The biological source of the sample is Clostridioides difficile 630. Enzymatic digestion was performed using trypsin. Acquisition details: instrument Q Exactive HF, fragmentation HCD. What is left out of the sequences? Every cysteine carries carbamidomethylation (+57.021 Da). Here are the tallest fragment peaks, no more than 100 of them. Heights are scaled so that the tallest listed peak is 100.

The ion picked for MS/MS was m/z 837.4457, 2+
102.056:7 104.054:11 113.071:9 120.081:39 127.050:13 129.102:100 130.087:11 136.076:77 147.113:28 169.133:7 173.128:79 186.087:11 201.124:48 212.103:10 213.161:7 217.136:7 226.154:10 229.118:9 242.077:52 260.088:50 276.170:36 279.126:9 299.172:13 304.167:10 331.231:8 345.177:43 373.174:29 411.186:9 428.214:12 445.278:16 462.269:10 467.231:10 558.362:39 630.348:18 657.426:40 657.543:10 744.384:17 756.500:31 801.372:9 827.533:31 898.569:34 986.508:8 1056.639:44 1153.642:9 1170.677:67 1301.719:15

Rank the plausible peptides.
GSDLMNGTAAVVLNAIK
Probability: 0.99
Close rivals: -

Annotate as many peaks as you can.
* 147.113 = y1
* 331.231 = y3
* 445.278 = y4
* 558.362 = y5
* 657.426 = y6
* 756.500 = y7
* 827.533 = y8
* 898.569 = y9
* 1056.639 = y11
* 1170.677 = y12
* 1301.719 = y13
* 260.088 = b3
* 373.174 = b4
* 129.102 = y1-18
* 130.087 = y1-17
* 1153.642 = y12-17
* 127.050 = b2-18
* 242.077 = b3-18
* 345.177 = a4
* 186.087 = internal NA
* 201.124 = internal DL-28
* 213.161 = internal VL
* 229.118 = internal DL
* 299.172 = internal LNA
* 104.054 = imm(M)